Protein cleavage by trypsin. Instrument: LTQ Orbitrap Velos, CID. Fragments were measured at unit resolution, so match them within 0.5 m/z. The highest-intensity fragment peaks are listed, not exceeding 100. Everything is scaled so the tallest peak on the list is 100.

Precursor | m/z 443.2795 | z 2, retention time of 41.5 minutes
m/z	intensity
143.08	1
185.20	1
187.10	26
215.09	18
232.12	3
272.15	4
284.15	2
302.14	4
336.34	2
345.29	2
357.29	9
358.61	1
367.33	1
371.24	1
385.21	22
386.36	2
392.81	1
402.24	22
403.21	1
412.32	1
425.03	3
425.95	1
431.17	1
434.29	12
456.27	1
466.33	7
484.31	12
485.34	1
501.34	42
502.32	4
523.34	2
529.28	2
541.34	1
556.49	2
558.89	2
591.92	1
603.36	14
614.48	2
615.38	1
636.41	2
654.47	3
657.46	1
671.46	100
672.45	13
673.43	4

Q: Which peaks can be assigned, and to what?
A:
ion	m/z
y2 +GR	232.12
y3 +L	345.29
y4 +G	402.24
y5 +V	501.34
y6 +I	614.48
y7 +G	671.46
b2 +TI	215.09
b3 +G	272.15
b4 +I	385.21
b5 +V	484.31
b5-H2O	466.33
a2	187.10
a4	357.29
parent-H2O 2+	434.29
b4 M+1	386.36
y4 M+1	403.21
b5 M+1	485.34
y5 M+1	502.32
y6 M+1	615.38
y7 M+1	672.45

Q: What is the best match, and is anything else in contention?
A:
1) TIGIVGLGR - firm

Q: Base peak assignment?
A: At m/z 671.46 the ion is y7, which denotes the last 7 residues (GIVGLGR), charge 1+.